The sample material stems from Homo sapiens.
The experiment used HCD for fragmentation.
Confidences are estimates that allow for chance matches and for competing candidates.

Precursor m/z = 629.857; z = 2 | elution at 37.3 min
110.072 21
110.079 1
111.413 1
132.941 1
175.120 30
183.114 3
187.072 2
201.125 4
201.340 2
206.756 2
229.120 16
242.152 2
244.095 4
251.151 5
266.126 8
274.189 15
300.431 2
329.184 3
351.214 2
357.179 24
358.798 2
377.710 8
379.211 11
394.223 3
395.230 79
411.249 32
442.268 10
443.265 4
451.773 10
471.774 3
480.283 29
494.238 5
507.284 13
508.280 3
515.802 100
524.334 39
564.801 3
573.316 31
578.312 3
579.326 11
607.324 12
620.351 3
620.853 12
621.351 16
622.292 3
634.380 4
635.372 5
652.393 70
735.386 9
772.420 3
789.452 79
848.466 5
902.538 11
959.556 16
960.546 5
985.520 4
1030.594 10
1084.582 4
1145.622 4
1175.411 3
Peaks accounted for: 175.120: y1, 274.189: y2, 411.249: y3, 524.334: y4, 652.393: y5, 789.452: y6, 395.230: y6++, 902.538: y7, 451.773: y7++, 959.556: y8, 480.283: y8++, 1030.594: y9, 515.802: y9++, 1145.622: y10, 573.316: y10++, 229.120: b2, 357.179: b4, 607.324: b6, 735.386: b7, 848.466: b8, 985.520: b9, 394.223: y3-NH3, 635.372: y5-NH3, 772.420: y6-NH3, 471.774: y8-NH3++, 507.284: y9-NH3++, 564.801: y10-NH3++, 201.125: a2, 329.184: a4, 579.326: a6, 620.853: p-H2O++, 621.351: p-NH3++, 187.072: internal DA, 242.152: internal QL, 244.095: internal DAG, 251.151: internal LH, 266.126: internal HQ, 379.211: internal LHQ, 110.072: immonium H
Potential peptides:
#1 LDAGLHQLHVR (confidence 99%)
Chemical formula: C55H91N19O15
Calculated mass: 1257.6942 Da
Matched intensity: 91%
Source protein: C-type lectin domain family 11 member A (CLEC11A, Q9Y240)
Residues: 118-128
Measured neutral mass: 1257.699 Da
Order not shown by the fragments: none